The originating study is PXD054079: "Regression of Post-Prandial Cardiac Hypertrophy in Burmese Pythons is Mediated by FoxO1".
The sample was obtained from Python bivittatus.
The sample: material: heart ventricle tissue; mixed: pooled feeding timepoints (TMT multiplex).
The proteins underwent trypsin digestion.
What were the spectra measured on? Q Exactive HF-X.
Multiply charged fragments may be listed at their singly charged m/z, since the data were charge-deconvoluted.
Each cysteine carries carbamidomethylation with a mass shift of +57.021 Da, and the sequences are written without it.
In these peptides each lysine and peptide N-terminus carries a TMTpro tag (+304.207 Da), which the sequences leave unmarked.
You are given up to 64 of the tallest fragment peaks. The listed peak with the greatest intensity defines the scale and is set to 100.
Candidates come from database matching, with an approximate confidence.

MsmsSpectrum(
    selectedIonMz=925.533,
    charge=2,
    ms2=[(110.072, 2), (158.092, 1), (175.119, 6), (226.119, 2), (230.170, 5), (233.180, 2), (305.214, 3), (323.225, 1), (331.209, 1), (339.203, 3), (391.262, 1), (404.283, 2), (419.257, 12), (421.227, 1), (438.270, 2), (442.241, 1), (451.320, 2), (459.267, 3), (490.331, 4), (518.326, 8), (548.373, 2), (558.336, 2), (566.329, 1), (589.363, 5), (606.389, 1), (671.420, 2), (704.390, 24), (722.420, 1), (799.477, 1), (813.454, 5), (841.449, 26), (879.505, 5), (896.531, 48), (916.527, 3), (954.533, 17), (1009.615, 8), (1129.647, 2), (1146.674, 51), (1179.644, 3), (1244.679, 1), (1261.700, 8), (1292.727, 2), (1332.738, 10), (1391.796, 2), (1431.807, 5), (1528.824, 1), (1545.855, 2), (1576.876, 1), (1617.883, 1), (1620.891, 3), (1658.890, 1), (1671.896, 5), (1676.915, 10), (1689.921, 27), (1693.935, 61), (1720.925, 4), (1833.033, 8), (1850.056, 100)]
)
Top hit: NVADHIPQLVQGVR
Certainty: 0.99
Mods: only the fixed ones
Molecular formula: C75[13C]7H137N23[15N]2O23
Monoisotopic mass: 1849.0495 Da
Bond coverage: 13 of 13
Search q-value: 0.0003
Source protein: Talin-2 isoform X1 (TLN2, A0A9F2NHH7)
Residues: 960-973
Protein's organism: Python bivittatus
Matched peaks: y1 = 175.12, y3 = 331.21, y4 = 459.27, y5 = 558.34, y6 = 671.42, y7 = 799.48, y8 = 896.53, y9 = 1009.62, y10 = 1146.67, y11 = 1261.70, y12 = 1332.74, y13 = 1431.81, b1 = 419.26, b2 = 518.33, b3 = 589.36, b4 = 704.39, b5 = 841.45, b6 = 954.53, b8 = 1179.64, b9 = 1292.73, b10 = 1391.80, b12 = 1576.88, y1-NH3 = 158.09, y4-NH3 = 442.24, y8-NH3 = 879.51, y10-NH3 = 1129.65, y11-NH3 = 1244.68, a1 = 391.26, a2 = 490.33, a5 = 813.45, prec-H2O 2+ = 916.53, prec = 1850.06, internal-PQ = 226.12, internal-IPQ = 339.20, internal-PQLV = 438.27, internal-PQLVQ = 566.33, immonium H = 110.07, cleaved tag = 305.21